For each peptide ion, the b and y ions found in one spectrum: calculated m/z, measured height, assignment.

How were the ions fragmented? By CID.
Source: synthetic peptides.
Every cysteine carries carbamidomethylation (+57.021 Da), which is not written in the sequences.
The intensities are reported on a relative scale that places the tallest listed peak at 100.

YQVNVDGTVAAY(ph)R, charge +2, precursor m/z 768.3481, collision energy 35
292.129[34.0] b2
391.198[19.0] b3
409.184[3.0] y7(2+)
418.149[27.0] y2
466.697[2.0] y8(2+)
489.186[27.0] y3
505.241[13.0] b4
516.232[7.0] y9(2+)
560.223[48.0] y4
573.253[9.0] y10(2+)
604.309[48.0] b5
622.787[19.0] y11(2+)
659.291[30.0] y5
686.816[10.0] y12(2+)
719.336[66.0] b6
760.339[22.0] y6
817.360[55.0] y7
877.405[10.0] b8
932.387[100.0] y8
976.473[18.0] b9
1031.456[30.0] y9
1047.510[11.0] b10
1118.548[8.0] b11
1145.499[59.0] y10
1244.567[60.0] y11
1361.577[6.0] b12
1372.626[3.0] y12

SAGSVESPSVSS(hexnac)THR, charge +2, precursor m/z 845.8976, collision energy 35
303.130[5.0] b4
312.178[5.0] y2
402.198[14.0] b5
413.226[6.0] y3
488.738[2.0] y7(2+)
531.241[25.0] b6
537.265[1.0] y8(2+)
580.781[2.0] y9(2+)
618.273[22.0] b7
645.302[6.0] y10(2+)
694.836[10.0] y11(2+)
703.337[19.0] y4
715.326[10.0] b8
738.352[9.0] y12(2+)
758.842[5.0] b14(2+)
766.863[21.0] y13(2+)
790.369[51.0] y5
802.358[16.0] b9
889.437[8.0] y6
901.426[24.0] b10
976.469[5.0] y7
988.458[10.0] b11
1073.522[100.0] y8
1160.554[98.0] y9
1289.597[42.0] y10
1379.617[2.0] b13
1388.665[4.0] y11
1516.676[7.0] b14
1532.719[2.0] y13

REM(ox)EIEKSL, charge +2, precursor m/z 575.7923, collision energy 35
219.134[14.7] y2
281.618[2.9] b4(2+)
286.151[2.9] b2
347.229[11.8] y3
433.186[2.9] b3
466.729[5.9] b7(2+)
476.271[8.8] y4
510.245[69.1] b8(2+)
562.229[14.7] b4
589.356[2.9] y5
675.313[39.7] b5
804.356[100.0] b6
932.451[55.9] b7

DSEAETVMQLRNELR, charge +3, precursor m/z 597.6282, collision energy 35
175.119[3.0] y1
203.066[4.0] b2
288.203[9.0] y2
332.109[5.0] b3
344.198[5.0] y5(2+)
400.741[4.0] y6(2+)
403.146[7.0] b4
417.246[2.0] y3
464.770[9.0] y7(2+)
530.290[27.0] y8(2+)
531.289[22.0] y4
532.189[13.0] b5
579.824[32.0] y9(2+)
630.798[35.0] b11(2+)
633.236[4.0] b6
687.390[2.0] y5
694.869[72.0] y11(2+)
730.388[100.0] y12(2+)
732.305[5.0] b7
752.341[9.0] b13(2+)
794.909[59.0] y13(2+)
800.474[2.0] y6
808.883[3.0] b14(2+)
838.425[1.0] y14(2+)
863.345[2.0] b8
991.404[1.0] b9